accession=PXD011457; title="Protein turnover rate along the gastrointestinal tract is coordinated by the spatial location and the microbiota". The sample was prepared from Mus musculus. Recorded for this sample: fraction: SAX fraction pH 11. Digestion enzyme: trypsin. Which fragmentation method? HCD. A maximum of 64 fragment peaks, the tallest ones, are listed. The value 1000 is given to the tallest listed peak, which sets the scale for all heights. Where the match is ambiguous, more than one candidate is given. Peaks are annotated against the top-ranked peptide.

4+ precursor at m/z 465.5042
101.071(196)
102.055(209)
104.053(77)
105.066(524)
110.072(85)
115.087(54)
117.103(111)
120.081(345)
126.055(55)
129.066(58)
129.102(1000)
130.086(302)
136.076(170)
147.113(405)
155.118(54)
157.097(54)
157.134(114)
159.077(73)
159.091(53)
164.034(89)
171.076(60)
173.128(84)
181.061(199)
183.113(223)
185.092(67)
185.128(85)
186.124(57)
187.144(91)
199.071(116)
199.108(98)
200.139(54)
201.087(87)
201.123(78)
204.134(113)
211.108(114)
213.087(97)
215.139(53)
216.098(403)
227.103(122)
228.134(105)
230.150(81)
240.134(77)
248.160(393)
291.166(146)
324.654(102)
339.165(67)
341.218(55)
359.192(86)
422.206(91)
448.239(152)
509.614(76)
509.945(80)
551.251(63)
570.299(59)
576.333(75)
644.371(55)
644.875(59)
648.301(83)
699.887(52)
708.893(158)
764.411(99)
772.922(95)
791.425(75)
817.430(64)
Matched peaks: 147.113 y1 +K, 248.160 y2 +T, 448.239 y4 +AE, 576.333 y5 +K, 791.425 y7 +SQ, 644.371 y11 2+, 708.893 y12 2+ +E, 772.922 y13 2+ +Q, 216.098 b2 +SQ, 129.102 y1-H2O, 130.086 y1-NH3, 230.150 y2-H2O, 359.192 y3-H2O, 699.887 y12-H2O 2+, 764.411 y13-NH3 2+, 199.071 b2-NH3, 101.071 imm. Q, 102.055 imm. E, 644.875 y11 2+ isotope
Peptide call: SQVQEVRQLSQKAETK
Probability correct: 99%
Mods: none
Monoisotopic mass: 1857.9908 Da
Precursor mass error: -1.7 ppm
Explained intensity: 46%
Bond coverage: 9 of 15
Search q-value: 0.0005
Protein: Diablo IAP-binding mitochondrial protein (Diablo, Q9JIQ3)
Residues: 190-205
Species: Mus musculus
Order not fixed by the main ion series: S1-Q2, V6-L9, S10-Q11, A13-E14